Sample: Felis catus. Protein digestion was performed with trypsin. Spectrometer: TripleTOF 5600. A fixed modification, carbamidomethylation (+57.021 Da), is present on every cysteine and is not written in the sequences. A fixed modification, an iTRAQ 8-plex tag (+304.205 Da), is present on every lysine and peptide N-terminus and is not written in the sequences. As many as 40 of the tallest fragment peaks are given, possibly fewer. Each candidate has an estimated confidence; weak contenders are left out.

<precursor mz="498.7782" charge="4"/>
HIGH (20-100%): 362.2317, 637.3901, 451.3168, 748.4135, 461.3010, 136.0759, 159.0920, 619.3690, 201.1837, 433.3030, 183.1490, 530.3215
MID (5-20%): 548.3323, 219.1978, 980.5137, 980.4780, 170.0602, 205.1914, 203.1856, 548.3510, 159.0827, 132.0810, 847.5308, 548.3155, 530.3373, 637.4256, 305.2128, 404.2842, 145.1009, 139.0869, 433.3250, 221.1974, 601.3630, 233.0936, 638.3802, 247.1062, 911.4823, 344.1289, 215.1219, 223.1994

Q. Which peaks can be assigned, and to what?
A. b1 (362.2317) | y2 (637.3901) | y1 (451.3168) | b5 (748.4135) | b2 (461.3010) | Imm-Y (136.0759) | Imm-W (159.0920) | b4 (619.3690) | a2 (433.3030) | b3-H2O (530.3215) | b3 (548.3323) | y4 (847.5308) | cleaved tag (305.2128) | b4-H2O (601.3630) | b6 (911.4823)

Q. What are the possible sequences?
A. GVSAEYSFPIWK
Probability: 0.99